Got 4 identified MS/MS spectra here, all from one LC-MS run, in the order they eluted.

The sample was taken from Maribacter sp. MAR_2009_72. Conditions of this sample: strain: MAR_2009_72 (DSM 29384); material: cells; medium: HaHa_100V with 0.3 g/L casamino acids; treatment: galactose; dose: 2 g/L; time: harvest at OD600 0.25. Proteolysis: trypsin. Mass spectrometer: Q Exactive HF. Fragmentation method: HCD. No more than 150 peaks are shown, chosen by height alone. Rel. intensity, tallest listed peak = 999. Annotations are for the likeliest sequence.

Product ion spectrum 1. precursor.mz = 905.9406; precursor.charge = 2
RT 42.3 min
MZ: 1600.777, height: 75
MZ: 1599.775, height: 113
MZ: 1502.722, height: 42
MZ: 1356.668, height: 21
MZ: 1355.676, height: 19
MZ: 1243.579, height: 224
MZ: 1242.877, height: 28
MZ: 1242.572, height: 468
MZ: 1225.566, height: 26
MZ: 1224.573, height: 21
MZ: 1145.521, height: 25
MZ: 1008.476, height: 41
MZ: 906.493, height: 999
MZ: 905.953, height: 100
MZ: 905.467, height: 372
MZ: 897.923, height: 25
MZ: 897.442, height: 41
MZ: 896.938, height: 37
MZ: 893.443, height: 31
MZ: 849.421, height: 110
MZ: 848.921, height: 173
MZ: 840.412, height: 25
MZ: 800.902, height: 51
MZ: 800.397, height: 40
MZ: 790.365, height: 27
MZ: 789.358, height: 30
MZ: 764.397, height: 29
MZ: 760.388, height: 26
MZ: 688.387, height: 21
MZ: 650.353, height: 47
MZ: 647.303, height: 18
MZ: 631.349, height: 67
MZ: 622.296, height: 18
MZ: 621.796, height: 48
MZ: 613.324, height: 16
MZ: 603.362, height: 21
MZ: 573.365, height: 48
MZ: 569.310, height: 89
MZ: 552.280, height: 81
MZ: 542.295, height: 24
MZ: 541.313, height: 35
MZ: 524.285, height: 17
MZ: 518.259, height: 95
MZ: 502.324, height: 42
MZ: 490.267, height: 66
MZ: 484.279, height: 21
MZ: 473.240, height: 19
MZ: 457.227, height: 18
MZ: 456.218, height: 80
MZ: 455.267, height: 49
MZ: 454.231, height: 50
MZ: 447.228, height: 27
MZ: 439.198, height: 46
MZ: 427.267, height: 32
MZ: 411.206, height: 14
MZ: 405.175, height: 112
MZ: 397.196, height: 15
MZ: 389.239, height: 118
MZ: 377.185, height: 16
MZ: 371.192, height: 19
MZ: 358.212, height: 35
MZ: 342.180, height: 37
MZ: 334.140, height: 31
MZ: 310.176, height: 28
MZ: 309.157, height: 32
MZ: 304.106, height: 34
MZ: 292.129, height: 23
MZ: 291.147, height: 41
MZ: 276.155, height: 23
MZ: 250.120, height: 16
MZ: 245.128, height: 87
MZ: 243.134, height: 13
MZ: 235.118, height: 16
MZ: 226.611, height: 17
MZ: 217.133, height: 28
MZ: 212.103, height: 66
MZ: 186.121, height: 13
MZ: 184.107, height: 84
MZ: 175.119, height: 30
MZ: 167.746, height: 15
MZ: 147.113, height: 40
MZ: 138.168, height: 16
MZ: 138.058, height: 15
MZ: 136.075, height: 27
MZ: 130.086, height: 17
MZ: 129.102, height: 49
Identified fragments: [(129.102, "y1-H2O+"), (130.086, "y1-NH3+"), (136.075, "imm Y"), (147.113, "y1+"), (184.107, "a2+"), (212.103, "b2+"), (217.133, "int. PF-CO"), (235.118, "int. PH"), (245.128, "int. PF"), (291.147, "b3-H2O+"), (292.129, "b3-NH3+"), (309.157, "b3+"), (310.176, "y2+"), (342.180, "int. PPF"), (358.212, "int. PFI"), (439.198, "b4-NH3+"), (447.228, "y8++"), (454.231, "y4+"), (455.267, "int. PPFI"), (456.218, "b4+"), (541.313, "a5+"), (552.280, "b5-NH3+"), (569.310, "b5+"), (621.796, "y11++"), (622.296, "y11++ isotope"), (650.353, "y6+"), (764.397, "y7+"), (800.397, "y14++"), (800.902, "y14++ isotope"), (840.412, "y15-NH3++"), (848.921, "y15++"), (849.421, "y15++ isotope"), (893.443, "y8+"), (896.938, "precursor-H2O++"), (897.442, "precursor-H2O++ isotope"), (1008.476, "y9+"), (1145.521, "y10+"), (1224.573, "y11-H2O+"), (1225.566, "y11-NH3+"), (1242.572, "y11+"), (1243.579, "y11+ isotope"), (1355.676, "y12+"), (1356.668, "y12+ isotope"), (1502.722, "y13+"), (1599.775, "y14+"), (1600.777, "y14+ isotope")]
Interpretation: NPPFIPHDENPVGSYK (firm)

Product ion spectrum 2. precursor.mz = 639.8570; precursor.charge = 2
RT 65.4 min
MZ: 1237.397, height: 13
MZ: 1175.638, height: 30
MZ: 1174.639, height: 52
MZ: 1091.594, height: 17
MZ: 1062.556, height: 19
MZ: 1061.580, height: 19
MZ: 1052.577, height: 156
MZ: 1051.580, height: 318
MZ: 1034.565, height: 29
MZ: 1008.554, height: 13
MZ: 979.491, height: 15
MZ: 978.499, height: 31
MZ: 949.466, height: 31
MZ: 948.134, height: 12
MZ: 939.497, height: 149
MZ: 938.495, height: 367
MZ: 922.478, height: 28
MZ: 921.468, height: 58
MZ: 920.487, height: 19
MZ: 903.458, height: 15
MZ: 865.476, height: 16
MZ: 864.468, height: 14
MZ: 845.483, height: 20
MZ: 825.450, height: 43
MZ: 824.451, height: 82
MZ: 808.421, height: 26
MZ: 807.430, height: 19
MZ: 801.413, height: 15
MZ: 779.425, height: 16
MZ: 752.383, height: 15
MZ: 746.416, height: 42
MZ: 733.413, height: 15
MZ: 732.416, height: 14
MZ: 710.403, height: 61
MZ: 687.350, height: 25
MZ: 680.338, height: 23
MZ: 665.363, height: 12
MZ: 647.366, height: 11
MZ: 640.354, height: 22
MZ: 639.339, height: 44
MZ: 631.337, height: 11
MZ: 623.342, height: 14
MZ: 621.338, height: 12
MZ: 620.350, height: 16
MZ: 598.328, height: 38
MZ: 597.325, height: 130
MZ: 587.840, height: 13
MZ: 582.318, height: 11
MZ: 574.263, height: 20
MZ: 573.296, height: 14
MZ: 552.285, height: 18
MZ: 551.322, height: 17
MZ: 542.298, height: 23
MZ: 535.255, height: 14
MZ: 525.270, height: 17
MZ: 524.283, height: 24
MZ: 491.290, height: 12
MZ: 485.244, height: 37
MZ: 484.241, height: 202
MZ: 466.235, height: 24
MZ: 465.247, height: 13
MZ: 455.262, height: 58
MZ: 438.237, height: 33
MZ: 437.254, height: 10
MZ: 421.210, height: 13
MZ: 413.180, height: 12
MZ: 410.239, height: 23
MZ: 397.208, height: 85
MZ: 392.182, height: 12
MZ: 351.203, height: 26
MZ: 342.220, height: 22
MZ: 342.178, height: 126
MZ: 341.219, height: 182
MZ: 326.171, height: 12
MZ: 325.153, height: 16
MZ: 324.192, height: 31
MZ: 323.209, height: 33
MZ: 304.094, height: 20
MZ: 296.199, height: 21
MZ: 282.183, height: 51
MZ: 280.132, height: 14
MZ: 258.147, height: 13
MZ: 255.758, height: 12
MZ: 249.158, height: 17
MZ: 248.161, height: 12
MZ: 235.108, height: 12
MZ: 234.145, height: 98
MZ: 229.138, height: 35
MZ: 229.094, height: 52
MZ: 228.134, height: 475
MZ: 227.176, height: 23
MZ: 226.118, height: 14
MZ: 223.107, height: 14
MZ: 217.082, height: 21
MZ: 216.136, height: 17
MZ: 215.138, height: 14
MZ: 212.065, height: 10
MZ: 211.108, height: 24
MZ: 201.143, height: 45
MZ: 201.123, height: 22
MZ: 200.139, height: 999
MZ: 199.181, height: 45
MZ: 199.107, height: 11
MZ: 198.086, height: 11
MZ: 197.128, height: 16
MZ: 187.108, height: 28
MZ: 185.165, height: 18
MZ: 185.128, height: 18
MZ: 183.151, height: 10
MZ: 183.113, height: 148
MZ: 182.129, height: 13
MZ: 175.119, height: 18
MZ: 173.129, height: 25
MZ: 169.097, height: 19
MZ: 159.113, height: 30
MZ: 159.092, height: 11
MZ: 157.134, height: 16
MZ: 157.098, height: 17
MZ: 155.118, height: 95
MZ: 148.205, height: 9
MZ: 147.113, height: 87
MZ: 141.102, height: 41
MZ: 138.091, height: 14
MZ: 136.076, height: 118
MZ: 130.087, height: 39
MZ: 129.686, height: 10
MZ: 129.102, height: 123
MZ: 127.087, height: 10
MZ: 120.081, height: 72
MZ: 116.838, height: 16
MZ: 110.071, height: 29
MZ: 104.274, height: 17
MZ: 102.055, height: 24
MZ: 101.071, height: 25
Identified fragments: [(129.102, "y1-H2O+"), (130.087, "y1-NH3+"), (136.076, "imm Y"), (147.113, "y1+"), (173.129, "int. LS-CO"), (183.113, "int. LS-H2O"), (199.181, "int. LI-CO"), (200.139, "a2+"), (201.123, "int. LS"), (201.143, "a2+ isotope"), (211.108, "b2-NH3+"), (216.136, "y2-H2O+"), (227.176, "int. LI"), (228.134, "b2+"), (229.094, "int. NN"), (229.138, "b2+ isotope"), (234.145, "y2+"), (323.209, "b3-H2O+"), (324.192, "b3-NH3+"), (341.219, "b3+"), (342.178, "int. INN"), (342.220, "b3+ isotope"), (397.208, "y3+"), (437.254, "b4-H2O+"), (438.237, "b4-NH3+"), (455.262, "b4+"), (466.235, "y4-H2O+"), (484.241, "y4+"), (485.244, "y4+ isotope"), (597.325, "y5+"), (598.328, "y5+ isotope"), (631.337, "precursor-NH3++"), (665.363, "b6-NH3+"), (710.403, "y6+"), (807.430, "y7-NH3+"), (824.451, "y7+"), (825.450, "y7+ isotope"), (865.476, "b8-NH3+"), (920.487, "y8-H2O+"), (921.468, "y8-NH3+"), (922.478, "y8-NH3+ isotope"), (938.495, "y8+"), (939.497, "y8+ isotope"), (1051.580, "y9+"), (1052.577, "y9+ isotope")]
Interpretation: NLINNLLSYSK (firm)

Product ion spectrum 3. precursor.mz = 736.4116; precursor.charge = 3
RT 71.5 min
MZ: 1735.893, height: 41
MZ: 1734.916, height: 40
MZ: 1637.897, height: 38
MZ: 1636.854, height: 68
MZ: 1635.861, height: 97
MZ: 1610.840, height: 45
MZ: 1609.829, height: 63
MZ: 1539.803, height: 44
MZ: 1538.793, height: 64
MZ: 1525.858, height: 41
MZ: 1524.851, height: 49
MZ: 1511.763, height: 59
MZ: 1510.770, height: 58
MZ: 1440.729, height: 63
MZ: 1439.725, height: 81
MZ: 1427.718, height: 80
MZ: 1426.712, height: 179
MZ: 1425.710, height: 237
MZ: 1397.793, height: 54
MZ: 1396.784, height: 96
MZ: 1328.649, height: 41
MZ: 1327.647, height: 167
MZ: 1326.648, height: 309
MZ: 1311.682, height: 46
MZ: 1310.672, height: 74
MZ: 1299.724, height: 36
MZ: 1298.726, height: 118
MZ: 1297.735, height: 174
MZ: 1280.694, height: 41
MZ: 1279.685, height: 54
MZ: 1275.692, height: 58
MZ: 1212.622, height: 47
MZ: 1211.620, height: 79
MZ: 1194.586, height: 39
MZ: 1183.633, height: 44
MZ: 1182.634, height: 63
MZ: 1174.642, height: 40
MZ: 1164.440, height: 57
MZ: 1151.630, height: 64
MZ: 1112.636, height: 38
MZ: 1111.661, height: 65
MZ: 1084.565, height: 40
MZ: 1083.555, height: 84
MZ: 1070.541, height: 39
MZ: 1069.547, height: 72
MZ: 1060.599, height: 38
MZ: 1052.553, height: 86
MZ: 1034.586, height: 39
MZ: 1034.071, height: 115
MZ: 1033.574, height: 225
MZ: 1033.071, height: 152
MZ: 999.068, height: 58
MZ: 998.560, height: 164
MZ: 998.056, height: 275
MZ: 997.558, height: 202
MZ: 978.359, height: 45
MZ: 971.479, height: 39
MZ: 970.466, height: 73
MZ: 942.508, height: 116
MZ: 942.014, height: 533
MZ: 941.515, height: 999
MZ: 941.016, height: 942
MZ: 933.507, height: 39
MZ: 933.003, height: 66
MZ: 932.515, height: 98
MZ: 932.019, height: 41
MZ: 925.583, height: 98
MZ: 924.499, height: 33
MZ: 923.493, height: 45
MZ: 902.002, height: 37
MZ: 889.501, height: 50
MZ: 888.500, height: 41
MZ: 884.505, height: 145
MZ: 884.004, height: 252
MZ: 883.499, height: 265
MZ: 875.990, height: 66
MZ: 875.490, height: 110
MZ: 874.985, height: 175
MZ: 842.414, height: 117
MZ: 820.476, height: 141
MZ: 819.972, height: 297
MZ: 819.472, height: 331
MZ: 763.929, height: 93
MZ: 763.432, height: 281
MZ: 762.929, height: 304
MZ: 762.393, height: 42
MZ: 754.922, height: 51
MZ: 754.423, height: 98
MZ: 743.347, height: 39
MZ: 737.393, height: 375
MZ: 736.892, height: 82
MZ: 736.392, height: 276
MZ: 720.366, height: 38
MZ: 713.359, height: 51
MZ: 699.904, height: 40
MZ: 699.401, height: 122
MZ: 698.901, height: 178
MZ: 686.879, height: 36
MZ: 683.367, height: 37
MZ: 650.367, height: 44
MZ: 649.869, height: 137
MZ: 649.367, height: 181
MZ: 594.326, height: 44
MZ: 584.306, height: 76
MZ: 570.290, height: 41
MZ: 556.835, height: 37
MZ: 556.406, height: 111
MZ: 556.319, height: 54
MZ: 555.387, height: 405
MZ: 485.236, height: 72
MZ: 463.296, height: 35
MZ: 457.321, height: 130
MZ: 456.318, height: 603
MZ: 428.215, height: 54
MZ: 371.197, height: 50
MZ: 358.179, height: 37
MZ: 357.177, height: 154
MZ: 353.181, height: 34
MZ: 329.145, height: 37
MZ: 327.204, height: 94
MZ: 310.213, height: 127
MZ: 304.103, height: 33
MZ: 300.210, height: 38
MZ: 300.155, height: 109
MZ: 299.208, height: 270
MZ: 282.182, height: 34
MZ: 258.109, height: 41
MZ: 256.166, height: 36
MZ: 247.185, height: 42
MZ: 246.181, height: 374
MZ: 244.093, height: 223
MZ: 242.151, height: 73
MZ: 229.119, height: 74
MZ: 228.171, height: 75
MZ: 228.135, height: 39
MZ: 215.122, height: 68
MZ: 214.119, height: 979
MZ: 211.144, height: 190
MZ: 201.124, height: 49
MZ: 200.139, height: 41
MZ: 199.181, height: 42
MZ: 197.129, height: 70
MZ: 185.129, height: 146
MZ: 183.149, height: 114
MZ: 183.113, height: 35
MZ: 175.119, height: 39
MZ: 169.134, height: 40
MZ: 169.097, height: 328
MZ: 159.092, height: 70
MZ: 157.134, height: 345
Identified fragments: [(157.134, "int. AI-CO"), (159.092, "imm W"), (169.134, "int. VP-CO"), (183.149, "int. PI-CO"), (185.129, "int. AI"), (197.129, "int. VP"), (200.139, "int. QV-CO"), (201.124, "int. ID-CO"), (211.144, "int. PI"), (214.119, "b3+"), (215.122, "b3+ isotope"), (228.135, "int. QV"), (228.171, "y2-H2O+"), (229.119, "int. ID"), (242.151, "int. QL"), (244.093, "int. DQ"), (246.181, "y2+"), (247.185, "y2+ isotope"), (256.166, "int. AAI"), (299.208, "a4+"), (300.155, "int. AID"), (300.210, "a4+ isotope"), (310.213, "int. VPI"), (327.204, "b4+"), (357.177, "int. IDQ"), (358.179, "int. IDQ isotope"), (428.215, "int. AIDQ"), (456.318, "y4+"), (457.321, "y4+ isotope"), (463.296, "y8++"), (485.236, "int. DQLQ"), (555.387, "y5+"), (570.290, "b6+"), (649.367, "y11++"), (649.869, "y11++ isotope"), (650.367, "y11++ 2nd isotope"), (683.367, "b7+"), (698.901, "y12++"), (699.401, "y12++ isotope"), (699.904, "y12++ 2nd isotope"), (754.423, "y13-NH3++"), (754.922, "y13-NH3++ isotope"), (762.929, "y13++"), (763.432, "y13++ isotope"), (763.929, "y13++ 2nd isotope"), (819.472, "y14++"), (819.972, "y14++ isotope"), (820.476, "y14++ 2nd isotope"), (874.985, "y15-NH3++"), (875.490, "y15-NH3++ isotope"), (875.990, "y15-NH3++ 2nd isotope"), (883.499, "y15++"), (884.004, "y15++ isotope"), (884.505, "y15++ 2nd isotope"), (925.583, "y8+"), (941.016, "y16++"), (941.515, "y16++ isotope"), (942.014, "y16++ 2nd isotope"), (942.508, "y16++ 3rd isotope"), (997.558, "y17++"), (998.056, "y17++ isotope"), (998.560, "y17++ 2nd isotope"), (999.068, "y17++ 3rd isotope"), (1033.071, "y18++"), (1033.574, "y18++ isotope"), (1034.071, "y18++ 2nd isotope"), (1297.735, "y11+"), (1396.784, "y12+"), (1397.793, "y12+ isotope"), (1524.851, "y13+"), (1525.858, "y13+ isotope")]
Interpretation: AAAIDQLQVWADRVDVPIVK (firm)

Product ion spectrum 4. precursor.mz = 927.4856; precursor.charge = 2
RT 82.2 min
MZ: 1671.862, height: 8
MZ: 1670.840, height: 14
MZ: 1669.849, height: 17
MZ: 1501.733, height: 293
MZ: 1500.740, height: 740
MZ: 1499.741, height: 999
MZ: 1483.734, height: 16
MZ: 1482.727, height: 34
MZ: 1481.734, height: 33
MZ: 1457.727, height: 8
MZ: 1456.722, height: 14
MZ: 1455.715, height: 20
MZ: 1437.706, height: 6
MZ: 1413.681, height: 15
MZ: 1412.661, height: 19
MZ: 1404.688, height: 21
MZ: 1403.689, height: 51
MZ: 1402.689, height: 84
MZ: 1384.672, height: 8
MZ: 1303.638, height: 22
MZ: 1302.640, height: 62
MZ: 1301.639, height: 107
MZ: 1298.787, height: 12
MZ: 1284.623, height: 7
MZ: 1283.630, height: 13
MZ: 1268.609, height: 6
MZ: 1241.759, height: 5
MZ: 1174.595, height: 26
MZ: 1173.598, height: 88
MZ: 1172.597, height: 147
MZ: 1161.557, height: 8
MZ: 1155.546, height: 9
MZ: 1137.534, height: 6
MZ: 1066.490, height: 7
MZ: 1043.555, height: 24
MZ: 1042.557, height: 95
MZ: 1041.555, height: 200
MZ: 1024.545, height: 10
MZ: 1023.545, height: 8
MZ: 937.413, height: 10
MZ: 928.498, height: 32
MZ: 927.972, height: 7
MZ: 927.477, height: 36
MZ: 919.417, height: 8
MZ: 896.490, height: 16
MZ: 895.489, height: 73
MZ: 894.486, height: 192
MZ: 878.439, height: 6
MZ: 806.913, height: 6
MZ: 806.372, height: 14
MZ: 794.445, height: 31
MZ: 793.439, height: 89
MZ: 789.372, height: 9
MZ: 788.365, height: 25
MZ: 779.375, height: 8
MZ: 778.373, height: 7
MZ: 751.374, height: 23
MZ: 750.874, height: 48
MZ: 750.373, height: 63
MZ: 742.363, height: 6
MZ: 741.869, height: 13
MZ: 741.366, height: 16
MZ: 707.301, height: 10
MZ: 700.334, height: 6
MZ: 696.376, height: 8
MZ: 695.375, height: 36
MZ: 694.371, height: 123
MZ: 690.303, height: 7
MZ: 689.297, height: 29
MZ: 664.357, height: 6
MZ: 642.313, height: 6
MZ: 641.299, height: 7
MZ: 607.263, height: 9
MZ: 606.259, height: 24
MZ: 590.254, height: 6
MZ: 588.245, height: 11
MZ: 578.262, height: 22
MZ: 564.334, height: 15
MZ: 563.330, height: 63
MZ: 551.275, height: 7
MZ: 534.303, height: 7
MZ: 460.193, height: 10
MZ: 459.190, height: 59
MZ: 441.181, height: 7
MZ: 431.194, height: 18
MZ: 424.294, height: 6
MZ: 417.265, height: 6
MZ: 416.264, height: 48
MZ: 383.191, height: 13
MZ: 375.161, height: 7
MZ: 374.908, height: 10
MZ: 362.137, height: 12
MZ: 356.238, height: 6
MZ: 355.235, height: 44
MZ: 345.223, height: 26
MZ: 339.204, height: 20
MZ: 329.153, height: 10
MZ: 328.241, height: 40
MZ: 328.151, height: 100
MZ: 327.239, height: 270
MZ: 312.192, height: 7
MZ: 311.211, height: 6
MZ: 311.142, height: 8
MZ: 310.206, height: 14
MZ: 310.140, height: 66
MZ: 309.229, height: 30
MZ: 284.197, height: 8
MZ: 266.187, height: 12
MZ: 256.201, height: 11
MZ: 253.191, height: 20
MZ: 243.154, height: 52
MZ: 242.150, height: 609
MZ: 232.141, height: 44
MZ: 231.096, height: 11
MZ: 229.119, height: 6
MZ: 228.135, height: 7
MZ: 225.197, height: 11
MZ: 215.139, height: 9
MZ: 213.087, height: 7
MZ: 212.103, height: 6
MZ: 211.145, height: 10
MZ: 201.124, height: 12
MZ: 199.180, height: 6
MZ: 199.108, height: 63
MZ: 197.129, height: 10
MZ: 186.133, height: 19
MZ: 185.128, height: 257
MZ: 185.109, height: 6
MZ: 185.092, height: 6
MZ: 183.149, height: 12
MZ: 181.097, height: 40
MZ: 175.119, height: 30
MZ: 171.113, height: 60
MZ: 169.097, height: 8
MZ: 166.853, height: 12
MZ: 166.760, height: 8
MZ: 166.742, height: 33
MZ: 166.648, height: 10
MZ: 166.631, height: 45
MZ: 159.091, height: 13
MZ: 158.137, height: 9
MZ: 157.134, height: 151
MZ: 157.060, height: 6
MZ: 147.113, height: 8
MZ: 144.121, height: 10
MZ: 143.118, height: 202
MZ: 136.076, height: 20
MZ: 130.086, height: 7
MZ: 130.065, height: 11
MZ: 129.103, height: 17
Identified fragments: [(143.118, "int. LG-CO"), (144.121, "int. LG-CO isotope"), (157.134, "a2+"), (158.137, "a2+ isotope"), (171.113, "int. LG"), (175.119, "y1+"), (181.097, "int. PT-H2O"), (183.149, "int. IP-CO"), (185.128, "b2+"), (186.133, "b2+ isotope"), (199.108, "int. PT"), (201.124, "int. TV"), (211.145, "int. IP"), (213.087, "int. TE-H2O"), (231.096, "int. TE"), (232.141, "y2+"), (242.150, "b3+"), (243.154, "b3+ isotope"), (284.197, "int. LGI"), (310.140, "int. PTE-H2O"), (311.142, "int. PTE-H2O isotope"), (312.192, "int. IPT"), (327.239, "a4+"), (328.151, "int. PTE"), (328.241, "a4+ isotope"), (329.153, "int. PTE isotope"), (345.223, "y3+"), (355.235, "b4+"), (356.238, "b4+ isotope"), (362.137, "int. TEM"), (416.264, "y4+"), (417.265, "y4+ isotope"), (459.190, "int. PTEM"), (460.193, "int. PTEM isotope"), (563.330, "y5+"), (564.334, "y5+ isotope"), (606.259, "int. PTEMF"), (607.263, "int. PTEMF isotope"), (642.313, "y11-H2O++"), (694.371, "y6+"), (695.375, "y6+ isotope"), (696.376, "y6+ 2nd isotope"), (741.366, "y13-H2O++"), (741.869, "y13-H2O++ isotope"), (750.373, "y13++"), (750.874, "y13++ isotope"), (751.374, "y13++ 2nd isotope"), (793.439, "y7+"), (794.445, "y7+ isotope"), (806.913, "y14++"), (894.486, "y8+"), (895.489, "y8+ isotope"), (896.490, "y8+ 2nd isotope"), (1023.545, "y9-H2O+"), (1024.545, "y9-H2O+ isotope"), (1041.555, "y9+"), (1042.557, "y9+ isotope"), (1043.555, "y9+ 2nd isotope"), (1172.597, "y10+"), (1173.598, "y10+ isotope"), (1174.595, "y10+ 2nd isotope"), (1283.630, "y11-H2O+"), (1284.623, "y11-H2O+ isotope"), (1301.639, "y11+"), (1302.640, "y11+ isotope"), (1303.638, "y11+ 2nd isotope"), (1384.672, "y12-H2O+"), (1402.689, "y12+"), (1403.689, "y12+ isotope"), (1404.688, "y12+ 2nd isotope"), (1481.734, "y13-H2O+"), (1482.727, "y13-H2O+ isotope"), (1483.734, "y13-H2O+ 2nd isotope"), (1499.741, "y13+"), (1500.740, "y13+ isotope"), (1501.733, "y13+ 2nd isotope"), (1669.849, "y15+"), (1670.840, "y15+ isotope")]
Interpretation: ALGIPTEMFTVMFALGR (firm)